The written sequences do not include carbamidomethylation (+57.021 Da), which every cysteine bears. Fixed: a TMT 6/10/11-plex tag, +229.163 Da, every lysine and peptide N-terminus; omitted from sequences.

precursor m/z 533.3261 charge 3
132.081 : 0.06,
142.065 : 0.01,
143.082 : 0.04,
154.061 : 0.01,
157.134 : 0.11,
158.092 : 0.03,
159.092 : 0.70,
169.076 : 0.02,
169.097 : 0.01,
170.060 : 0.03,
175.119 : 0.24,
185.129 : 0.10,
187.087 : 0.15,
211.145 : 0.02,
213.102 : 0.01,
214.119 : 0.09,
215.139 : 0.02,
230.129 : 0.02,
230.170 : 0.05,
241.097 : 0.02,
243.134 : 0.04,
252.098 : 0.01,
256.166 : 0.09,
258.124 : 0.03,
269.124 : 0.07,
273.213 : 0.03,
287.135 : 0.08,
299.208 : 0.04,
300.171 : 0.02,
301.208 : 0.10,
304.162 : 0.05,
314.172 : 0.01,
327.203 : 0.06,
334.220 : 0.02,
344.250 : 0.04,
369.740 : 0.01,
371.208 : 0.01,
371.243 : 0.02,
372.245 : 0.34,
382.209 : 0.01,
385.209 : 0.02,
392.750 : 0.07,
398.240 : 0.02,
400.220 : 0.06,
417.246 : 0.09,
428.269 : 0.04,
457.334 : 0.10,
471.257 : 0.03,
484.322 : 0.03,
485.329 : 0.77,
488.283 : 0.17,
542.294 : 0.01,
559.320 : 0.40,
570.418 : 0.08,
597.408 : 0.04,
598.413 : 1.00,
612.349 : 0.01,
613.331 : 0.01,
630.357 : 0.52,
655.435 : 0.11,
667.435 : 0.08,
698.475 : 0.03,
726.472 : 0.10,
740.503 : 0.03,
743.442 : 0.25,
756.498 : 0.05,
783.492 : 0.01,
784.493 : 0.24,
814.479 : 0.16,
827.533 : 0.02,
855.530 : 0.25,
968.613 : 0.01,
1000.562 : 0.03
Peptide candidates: {"AALLWALAAALER": "very strong, 99%"}
Elemental formula: C72[13C]4H125N18[15N]O18
Monoisotopic mass: 1596.9555 Da
Precursor mass error: +0.6 ppm
Backbone bonds with an ion: 12 of 12
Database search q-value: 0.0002
Taxon: Homo sapiens
Precursor neutral mass: 1596.956 Da
Stretches of unproven order: none
Peaks accounted for: int AA (143.08) | int AL-28 (157.13) | y1-17 (158.09) | imm W (159.09) | y1 (175.12) | int AL (185.13) | int AAA (214.12) | int LE-28 (215.14) | int WA-28 (230.13) | whole tag (230.17) | int LE (243.13) | int ALA (256.17) | int WA (258.12) | a1 (273.21) | y2-17 (287.14) | int LW (300.17) | b1 (301.21) | y2 (304.16) | int ALE (314.17) | int ALAA (327.20) | a2 (344.25) | int LWA (371.21) | b2 (372.25) | int AALE (385.21) | y3-17 (400.22) | y3 (417.25) | a3 (457.33) | y4-17 (471.26) | b3 (485.33) | y4 (488.28) | y5-17 (542.29) | y5 (559.32) | a4 (570.42) | b4 (598.41) | y6-18 (612.35) | y6-17 (613.33) | y6 (630.36) | y7 (743.44) | a5 (756.50) | b5 (784.49) | y8 (814.48) | a6 (827.53) | b6 (855.53) | b7 (968.61) | y9 (1000.56)

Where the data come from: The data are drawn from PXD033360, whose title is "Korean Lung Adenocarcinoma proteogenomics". The sample material stems from Homo sapiens. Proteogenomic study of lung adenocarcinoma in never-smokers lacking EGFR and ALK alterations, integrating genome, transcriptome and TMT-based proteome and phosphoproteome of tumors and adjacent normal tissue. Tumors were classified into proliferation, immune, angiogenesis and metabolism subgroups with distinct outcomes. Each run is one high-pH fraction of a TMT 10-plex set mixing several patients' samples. The sample: material: lung tissue; clinical group: never-smoker lung adenocarcinoma without EGFR or ALK alteration; extract: tryptic peptides, high-pH reversed-phase fraction, global proteome; fraction: 19. Proteolytic enzyme: trypsin. Measured on Q Exactive (HCD).